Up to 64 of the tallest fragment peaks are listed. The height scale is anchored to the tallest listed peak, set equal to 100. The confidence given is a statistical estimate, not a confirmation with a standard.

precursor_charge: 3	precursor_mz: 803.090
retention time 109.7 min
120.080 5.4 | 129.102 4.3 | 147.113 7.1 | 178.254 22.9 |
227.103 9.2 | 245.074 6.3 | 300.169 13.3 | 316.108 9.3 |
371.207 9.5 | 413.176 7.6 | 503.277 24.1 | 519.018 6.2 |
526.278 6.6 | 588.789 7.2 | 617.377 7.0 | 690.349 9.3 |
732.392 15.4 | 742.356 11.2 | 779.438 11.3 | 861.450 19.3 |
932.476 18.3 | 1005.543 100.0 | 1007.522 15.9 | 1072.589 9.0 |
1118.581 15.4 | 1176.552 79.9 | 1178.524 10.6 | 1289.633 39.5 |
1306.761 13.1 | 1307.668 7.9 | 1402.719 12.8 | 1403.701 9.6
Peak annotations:
147.113 → y1 +K
779.438 → y6
1005.543 → y8 +PE
503.277 → y8^2
617.377 → b5
732.392 → b6 +D
861.450 → b7 +E
932.476 → b8 +A
1176.552 → b10 +ED
588.789 → b10^2
1289.633 → b11 +L
1402.719 → b12 +I
129.102 → y1-H2O
120.080 → b2-NH3^2
227.103 → int(PE)
300.169 → int(WL)
First choice: RVFITDEAEDLIPEWLSFVK
Estimated confidence: 0.90
Next best: none in contention
Mods: none | Elemental formula: C113H171N25O33 | Theoretical neutral mass: 2406.2471 Da | Explained intensity: 69% | Cleavages seen: 9 of 19 | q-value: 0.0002 | Observed mass: 2406.248 Da

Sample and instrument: Sample details: organism: Saccharomyces cerevisiae. The enzyme used for digestion was trypsin. How were the ions fragmented? By HCD.